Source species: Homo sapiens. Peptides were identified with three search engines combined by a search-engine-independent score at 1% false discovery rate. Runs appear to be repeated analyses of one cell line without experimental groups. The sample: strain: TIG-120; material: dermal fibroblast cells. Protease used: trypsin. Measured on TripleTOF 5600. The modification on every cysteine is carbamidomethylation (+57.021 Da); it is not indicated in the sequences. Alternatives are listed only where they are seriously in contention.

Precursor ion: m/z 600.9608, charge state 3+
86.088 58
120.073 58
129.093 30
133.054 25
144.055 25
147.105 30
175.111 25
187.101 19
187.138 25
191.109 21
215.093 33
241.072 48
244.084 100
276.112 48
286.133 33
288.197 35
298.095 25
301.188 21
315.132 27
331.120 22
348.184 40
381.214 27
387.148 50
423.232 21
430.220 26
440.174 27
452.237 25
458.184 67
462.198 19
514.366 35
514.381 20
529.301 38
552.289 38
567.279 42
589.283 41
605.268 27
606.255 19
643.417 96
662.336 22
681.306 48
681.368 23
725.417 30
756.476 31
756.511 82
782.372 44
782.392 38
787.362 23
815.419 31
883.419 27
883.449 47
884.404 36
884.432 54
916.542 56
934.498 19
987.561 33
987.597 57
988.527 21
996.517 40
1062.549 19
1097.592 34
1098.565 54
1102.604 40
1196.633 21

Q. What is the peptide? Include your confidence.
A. [+42.0106]-TDQAFVTLTTNDAYAK
Confidence in the match: 0.99

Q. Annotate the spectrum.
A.
m/z 191.109: y(3)++
m/z 381.214: y(3)
m/z 387.148: b(3)
m/z 440.174: b(4)-H2O
m/z 458.184: b(4)
m/z 567.279: y(5)
m/z 605.268: b(5)
m/z 782.372: y(7)
m/z 787.362: b(7)-H2O
m/z 883.419: y(8)
m/z 996.517: y(9)
m/z 1196.633: y(11)

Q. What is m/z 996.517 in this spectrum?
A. The identity of the m/z 996.517 peak is y(9): the last 9 residues (LTTNDAYAK), charge 1+.

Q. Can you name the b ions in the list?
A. b3, b4 and b5.

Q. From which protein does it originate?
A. Glycogenin-1 (GYG1, P46976), residues 2 to 17.